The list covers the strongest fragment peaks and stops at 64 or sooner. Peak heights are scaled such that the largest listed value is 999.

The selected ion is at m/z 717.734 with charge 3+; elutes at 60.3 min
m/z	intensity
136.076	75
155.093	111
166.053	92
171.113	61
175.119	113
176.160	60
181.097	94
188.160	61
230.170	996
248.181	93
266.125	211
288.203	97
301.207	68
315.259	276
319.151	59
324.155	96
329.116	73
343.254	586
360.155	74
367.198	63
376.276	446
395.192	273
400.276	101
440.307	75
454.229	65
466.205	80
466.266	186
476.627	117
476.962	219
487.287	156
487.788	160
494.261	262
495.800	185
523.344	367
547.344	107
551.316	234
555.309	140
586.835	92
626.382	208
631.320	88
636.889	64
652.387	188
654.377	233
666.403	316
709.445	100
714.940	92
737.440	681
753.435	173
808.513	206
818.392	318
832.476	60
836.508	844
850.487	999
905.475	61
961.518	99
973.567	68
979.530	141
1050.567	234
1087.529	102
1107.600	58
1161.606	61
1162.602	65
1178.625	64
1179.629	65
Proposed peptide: [TMT6plex]-LPPEAVHQAEPTEFK[TMT6plex]
Chance of being right: 0.99
Chemical formula: C93[13C]8H157N21[15N]2O28
Calculated monoisotopic mass: 2150.1777 Da
Matched intensity: 72%
Cleavages seen: 13 of 14
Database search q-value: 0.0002
Matched peaks:
136.076	75	?
155.093	111	?
166.053	92	?
171.113	61	int(AV)
175.119	113	?
176.160	60	?
181.097	94	?
188.160	61	?
230.170	996	tag ion
248.181	93	?
266.125	211	int(HQ)
288.203	97	?
301.207	68	?
315.259	276	a1
319.151	59	?
324.155	96	int(PPE)
329.116	73	?
343.254	586	b1
360.155	74	?
367.198	63	?
376.276	446	y1
395.192	273	int(PPEA)
400.276	101	?
440.307	75	b2
454.229	65	?
466.205	80	int(HQAE)
466.266	186	?
476.627	117	?
476.962	219	?
487.287	156	b7^2
487.788	160	b7^2+i
494.261	262	int(PPEAV)
495.800	185	?
523.344	367	y2
547.344	107	?
551.316	234	b8^2
555.309	140	?
586.835	92	b9^2
626.382	208	?
631.320	88	int(PPEAVH)
636.889	64	?
652.387	188	y3
654.377	233	?
666.403	316	b4
709.445	100	a5
714.940	92	?
737.440	681	b5
753.435	173	y4
808.513	206	a6
818.392	318	?
832.476	60	y5-H2O
836.508	844	b6
850.487	999	y5
905.475	61	?
961.518	99	y6-H2O
973.567	68	b7
979.530	141	y6
1050.567	234	y7
1087.529	102	?
1107.600	58	?
1161.606	61	y8-NH3
1162.602	65	y8-NH3+i
1178.625	64	y8
1179.629	65	y8+i

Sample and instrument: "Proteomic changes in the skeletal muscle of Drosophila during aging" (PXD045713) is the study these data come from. Species sampled: Drosophila melanogaster. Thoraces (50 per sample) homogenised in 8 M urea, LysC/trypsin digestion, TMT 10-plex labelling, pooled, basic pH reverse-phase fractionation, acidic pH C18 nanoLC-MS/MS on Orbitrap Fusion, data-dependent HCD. Experimental condition: run type: fraction series; strain: w1118; material: thorax (skeletal muscle), male; mixed conditions: age 1 week and 8 weeks; fraction: 13. Proteins were cut into peptides with trypsin. These are HCD spectra acquired on Orbitrap Fusion.